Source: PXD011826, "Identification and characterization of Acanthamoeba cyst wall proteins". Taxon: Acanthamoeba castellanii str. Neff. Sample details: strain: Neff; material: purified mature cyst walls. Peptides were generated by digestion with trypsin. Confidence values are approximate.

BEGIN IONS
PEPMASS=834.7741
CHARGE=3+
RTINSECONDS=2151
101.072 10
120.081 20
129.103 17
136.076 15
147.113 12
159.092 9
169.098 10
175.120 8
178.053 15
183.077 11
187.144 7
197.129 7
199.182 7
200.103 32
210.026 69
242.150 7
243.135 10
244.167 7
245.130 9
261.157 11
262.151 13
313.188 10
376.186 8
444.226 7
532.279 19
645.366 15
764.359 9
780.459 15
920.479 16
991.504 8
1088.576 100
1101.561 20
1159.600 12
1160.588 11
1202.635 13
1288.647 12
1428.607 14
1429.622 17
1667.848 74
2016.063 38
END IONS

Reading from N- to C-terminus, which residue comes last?
That is lysine (K).

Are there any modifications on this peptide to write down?
No modifications to list.

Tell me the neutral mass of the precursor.
The expression (m/z − 1.00728) × 3 evaluates to 2501.300 Da.

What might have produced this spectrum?
AQIAGNFTGLQIEAPAFQIGVDNK (high)

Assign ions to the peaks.
m/z 1088.576: y10
m/z 200.103: b2
m/z 1101.561: b11
m/z 120.081: immonium F
m/z 532.279: y5
m/z 129.103: y1-H2O
m/z 920.479: y8
m/z 645.366: y6
m/z 1159.600: y11
m/z 147.113: y1
m/z 1288.647: y12
m/z 261.157: y2
m/z 183.077: b2-NH3
m/z 101.072: immonium Q
m/z 243.135: internal-IE
m/z 169.098: internal-AP
m/z 313.188: b3
m/z 991.504: y9
m/z 376.186: y3
m/z 444.226: internal-PAFQ
m/z 242.150: internal-QI